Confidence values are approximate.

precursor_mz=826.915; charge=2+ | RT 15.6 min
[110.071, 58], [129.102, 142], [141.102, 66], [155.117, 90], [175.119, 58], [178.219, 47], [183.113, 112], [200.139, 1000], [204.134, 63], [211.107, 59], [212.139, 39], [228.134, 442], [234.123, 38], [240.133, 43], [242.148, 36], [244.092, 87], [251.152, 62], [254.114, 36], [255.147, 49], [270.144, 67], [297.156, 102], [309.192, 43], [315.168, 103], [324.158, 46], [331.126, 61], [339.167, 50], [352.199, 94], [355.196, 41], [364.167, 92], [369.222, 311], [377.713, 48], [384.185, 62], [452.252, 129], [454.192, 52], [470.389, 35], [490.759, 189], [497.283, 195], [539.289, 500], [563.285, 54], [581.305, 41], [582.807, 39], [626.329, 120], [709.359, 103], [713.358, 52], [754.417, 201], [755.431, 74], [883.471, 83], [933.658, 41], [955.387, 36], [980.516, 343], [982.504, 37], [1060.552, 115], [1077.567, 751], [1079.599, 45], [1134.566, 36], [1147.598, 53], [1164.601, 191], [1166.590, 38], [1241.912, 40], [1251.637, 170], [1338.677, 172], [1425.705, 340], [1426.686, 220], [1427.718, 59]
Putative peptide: NISSSSPPEKEQPPR
Match confidence: firm, 99%
Modifications: none
Elemental formula: C69H113N21O26
Calculated monoisotopic mass: 1651.8166 Da
Stretches of unproven order: N1-I2
Peak identities: y1 at 175.119, y3 at 369.222, y4 at 497.283, y5 at 626.329, y6 at 754.417, y7 at 883.471, y8 at 980.516, y8^2 at 490.759, y9 at 1077.567, y9^2 at 539.289, y10 at 1164.601, y10^2 at 582.807, y11 at 1251.637, y12 at 1338.677, y13 at 1425.705, y13^2 at 713.358, b2 at 228.134, b3 at 315.168, y2-NH3 at 255.147, y3-NH3 at 352.199, y9-NH3 at 1060.552, b2-NH3 at 211.107, b3-H2O at 297.156, b4-H2O at 384.185, a2 at 200.139, int(PPE) at 324.158, int(PEK) at 355.196, int(PPEK) at 452.252

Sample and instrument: Recorded for this sample: run type: standard. Note that fragmentation was by HCD. The peptides are synthetic standards.